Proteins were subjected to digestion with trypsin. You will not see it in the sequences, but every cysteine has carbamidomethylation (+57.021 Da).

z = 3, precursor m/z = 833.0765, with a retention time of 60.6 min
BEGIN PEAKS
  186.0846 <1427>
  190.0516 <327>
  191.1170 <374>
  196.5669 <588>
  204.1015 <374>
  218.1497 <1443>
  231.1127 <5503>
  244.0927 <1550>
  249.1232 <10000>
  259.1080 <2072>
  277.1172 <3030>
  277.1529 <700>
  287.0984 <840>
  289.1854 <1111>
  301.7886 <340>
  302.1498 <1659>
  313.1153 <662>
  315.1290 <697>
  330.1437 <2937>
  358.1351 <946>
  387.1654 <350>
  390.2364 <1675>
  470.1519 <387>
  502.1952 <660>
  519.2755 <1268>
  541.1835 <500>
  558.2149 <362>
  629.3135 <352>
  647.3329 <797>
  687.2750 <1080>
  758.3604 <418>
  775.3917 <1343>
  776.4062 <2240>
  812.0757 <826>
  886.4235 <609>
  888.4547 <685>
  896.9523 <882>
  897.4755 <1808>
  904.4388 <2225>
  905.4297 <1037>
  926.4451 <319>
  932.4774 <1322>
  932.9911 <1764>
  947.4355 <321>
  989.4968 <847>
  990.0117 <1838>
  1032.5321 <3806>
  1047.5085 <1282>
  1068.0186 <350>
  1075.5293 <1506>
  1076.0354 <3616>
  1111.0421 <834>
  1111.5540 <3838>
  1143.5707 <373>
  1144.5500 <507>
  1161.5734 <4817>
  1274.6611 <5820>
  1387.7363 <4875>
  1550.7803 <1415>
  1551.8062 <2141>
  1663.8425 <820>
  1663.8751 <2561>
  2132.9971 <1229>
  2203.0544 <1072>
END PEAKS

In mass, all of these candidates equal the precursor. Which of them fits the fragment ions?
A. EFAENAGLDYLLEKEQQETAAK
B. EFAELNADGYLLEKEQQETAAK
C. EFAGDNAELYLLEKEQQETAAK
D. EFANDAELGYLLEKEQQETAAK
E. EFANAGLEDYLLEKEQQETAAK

Result: C, EFAGDNAELYLLEKEQQETAAK. Matching b and y ions: 15 for A, 15 for B, 19 for C, 15 for D and 15 for E.

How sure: very strong, 99%
Assigned peaks:
ion	m/z
a2	249.12
y11	1274.66
y12	1387.74
y10	1161.57
y9	1032.53
y19(2+)+i	1076.04
b2	277.12
b3-H2O	330.14
y14	1663.88
y8	904.44
b2-H2O	259.11
y4	390.24
AGD internal	244.09
y19(2+)	1075.53
y2	218.15
NA internal	186.08
y13	1550.78
y7	775.39
y16(2+)	932.48
y5	519.28
y19-NH3	2133.00
y3	289.19
b7-H2O	687.28
y20-H2O	2203.05
AGDN internal	358.14
y15(2+)	896.95
y17(2+)	989.50
GDN internal	287.10
y20(2+)	1111.04
y6	647.33
LY internal	277.15
NAE internal	315.13
y15-NH3(2+)	888.45
b5-H2O	502.20
y8-H2O	886.42
y10-NH3	1144.55
y7-NH3	758.36
y10-H2O	1143.57
y6-H2O	629.31
b4-H2O	387.17